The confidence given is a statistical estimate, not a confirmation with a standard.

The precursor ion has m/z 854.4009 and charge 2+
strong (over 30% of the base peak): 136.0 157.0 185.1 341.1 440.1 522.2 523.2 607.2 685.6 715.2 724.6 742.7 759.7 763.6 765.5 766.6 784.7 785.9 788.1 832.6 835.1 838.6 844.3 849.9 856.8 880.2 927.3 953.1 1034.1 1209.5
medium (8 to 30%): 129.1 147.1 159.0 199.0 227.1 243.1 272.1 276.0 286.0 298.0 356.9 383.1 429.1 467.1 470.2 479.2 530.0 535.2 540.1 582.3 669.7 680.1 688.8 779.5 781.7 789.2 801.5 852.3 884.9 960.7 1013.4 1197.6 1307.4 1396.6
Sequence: AIESVYDC(cam)TFFVEK [0.90]
Mods: carbamidomethylation on C8; Molecular formula: C78H114N16O25S; Mass error: +0.6 ppm; Share of listed intensity explained: 16%; Measured neutral mass: 1706.787 Da
Matched peaks:
y1-H2O: 129.1
imm. Y: 136.0
y1: 147.1
a2: 157.0
b2: 185.1
y2: 276.0
a3: 286.0
b4-H2O: 383.1
y4: 522.2
y10: 1307.4

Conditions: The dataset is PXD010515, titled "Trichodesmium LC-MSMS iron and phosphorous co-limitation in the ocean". Sample organism: Trichodesmium erythraeum IMS101. Sample conditions: strain: IMS101. The enzyme used for digestion was trypsin. The measurements were made on Orbitrap Fusion. Fragment tolerance: 0.5 m/z.